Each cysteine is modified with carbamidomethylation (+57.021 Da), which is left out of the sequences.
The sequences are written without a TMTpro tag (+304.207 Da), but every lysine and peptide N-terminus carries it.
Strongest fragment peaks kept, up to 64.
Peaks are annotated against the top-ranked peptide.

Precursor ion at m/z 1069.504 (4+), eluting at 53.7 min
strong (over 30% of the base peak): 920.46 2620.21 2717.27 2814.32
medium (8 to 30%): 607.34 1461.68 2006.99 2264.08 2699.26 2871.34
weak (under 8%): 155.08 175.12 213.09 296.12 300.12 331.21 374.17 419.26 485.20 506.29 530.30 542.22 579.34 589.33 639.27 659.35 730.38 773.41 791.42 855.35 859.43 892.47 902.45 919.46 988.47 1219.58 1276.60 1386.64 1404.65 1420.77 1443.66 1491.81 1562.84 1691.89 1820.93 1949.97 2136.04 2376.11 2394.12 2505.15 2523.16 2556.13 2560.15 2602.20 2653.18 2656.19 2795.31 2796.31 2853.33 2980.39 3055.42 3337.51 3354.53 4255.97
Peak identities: y1 at 175.12, y3 at 331.21, y5 at 530.30, y6 at 659.35, y7 at 730.38, y8 at 859.43, y9 at 988.47, y10 at 1420.77, y11 at 1491.81, y12 at 1562.84, y13 at 1691.89, y14 at 1820.93, y15 at 1949.97, y16 at 2006.99, y17 at 2136.04, y19 at 2394.12, y20 at 2523.16, y21 at 2620.21, y22 at 2717.27, y23 at 2814.32, y24 at 2871.34, b1 at 419.26, b2 at 506.29, b3 at 607.34, b5 at 791.42, b6 at 920.46, b9 at 1219.58, b10 at 1276.60, b11 at 1404.65, b12 at 1461.68, y19-H2O at 2376.11, y20-H2O at 2505.15, y21-H2O at 2602.20, y22-H2O at 2699.26, y23-H2O at 2796.31, y24-H2O at 2853.33, y29-H2O at 3337.51, b3-H2O at 589.33, b5-H2O at 773.41, b6-H2O at 902.45, b11-H2O at 1386.64, b12-H2O at 1443.66, a3 at 579.34, a6 at 892.47, int(GP) at 155.08, int(PD) at 213.09, int(PDS) at 300.12, int(PDSGQ) at 485.20, int(PDSGQG) at 542.22
Interpretation: NSTPSEPDSGQGPPPEEEEGEEEAAKEEAEAQGVR, probability 0.99
Formula: C164[13C]14H278N44[15N]4O73
Calculated mass: 4273.9868 Da
Explained intensity: 91%
Bond coverage: 28 of 34
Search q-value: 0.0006
From protein: Hepatoma-derived growth factor (Hdgf, Q8VHK7)
Location: 198-232
Measured neutral mass: 4273.987 Da
Stretches of unproven order: P4-S5, P7-S9, A31-Q32, G33-V34

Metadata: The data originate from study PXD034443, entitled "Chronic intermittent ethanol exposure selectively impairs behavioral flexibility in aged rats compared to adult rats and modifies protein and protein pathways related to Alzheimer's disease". Taxonomy: Rattus norvegicus. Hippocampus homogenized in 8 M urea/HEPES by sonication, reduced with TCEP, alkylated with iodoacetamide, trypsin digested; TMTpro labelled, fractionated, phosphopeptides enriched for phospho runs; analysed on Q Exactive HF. The protein sample was treated with trypsin for digestion. The spectra were recorded on Q Exactive HF.